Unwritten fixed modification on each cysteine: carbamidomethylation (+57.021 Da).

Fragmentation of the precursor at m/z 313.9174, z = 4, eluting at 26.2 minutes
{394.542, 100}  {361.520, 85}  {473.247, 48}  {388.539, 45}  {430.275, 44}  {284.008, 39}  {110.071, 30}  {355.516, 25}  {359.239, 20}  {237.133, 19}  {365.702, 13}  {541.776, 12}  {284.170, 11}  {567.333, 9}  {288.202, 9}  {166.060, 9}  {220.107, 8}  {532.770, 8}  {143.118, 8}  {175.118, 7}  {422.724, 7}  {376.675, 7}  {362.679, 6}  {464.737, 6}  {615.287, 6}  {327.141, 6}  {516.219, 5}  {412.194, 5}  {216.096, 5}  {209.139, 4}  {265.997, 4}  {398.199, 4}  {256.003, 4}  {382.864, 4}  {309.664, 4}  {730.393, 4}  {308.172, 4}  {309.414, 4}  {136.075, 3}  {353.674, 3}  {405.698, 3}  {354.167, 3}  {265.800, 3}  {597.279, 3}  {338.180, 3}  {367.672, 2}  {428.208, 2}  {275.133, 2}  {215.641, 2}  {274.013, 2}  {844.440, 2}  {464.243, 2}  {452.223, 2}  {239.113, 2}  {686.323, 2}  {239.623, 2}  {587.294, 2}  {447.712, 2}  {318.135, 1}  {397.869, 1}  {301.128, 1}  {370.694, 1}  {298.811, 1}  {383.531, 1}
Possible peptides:
1. AVHTNYHAALR - 0.99
Chemical formula: C55H85N19O15 | Mass error: -5.4 ppm | Share of listed intensity explained: 72% | Bonds covered: 10 of 10 | Species: Homo sapiens | Measured neutral mass: 1251.640 Da
Fragment assignments: y1 = 175.118, y2 = 288.202, y3 = 359.239, y4 = 430.275, y4²⁺ = 215.641, y5 = 567.333, y5²⁺ = 284.170, y6 = 730.393, y6²⁺ = 365.702, y7 = 844.440, y7²⁺ = 422.724, y8²⁺ = 473.247, y9²⁺ = 541.776, y9³⁺ = 361.520, y10³⁺ = 394.542, b3 = 308.172, b6 = 686.323, b7²⁺ = 412.194, b7³⁺ = 275.133, b8²⁺ = 447.712, b8³⁺ = 298.811, y8-H2O²⁺ = 464.243, y8-NH3²⁺ = 464.737, y9-H2O²⁺ = 532.770, a2 = 143.118, prec-H2O⁴⁺ = 309.414, prec-NH3⁴⁺ = 309.664, internal-VH-CO = 209.139, internal-TN = 216.096, internal-VH = 237.133, internal-HT = 239.113, internal-YH = 301.128, internal-VHT = 338.180, internal-VHTN = 452.223, internal-HTNY = 516.219, H immonium = 110.071, Y immonium = 136.075

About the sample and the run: The sample originates from Homo sapiens. The protease here was trypsin. How were the ions fragmented? By HCD.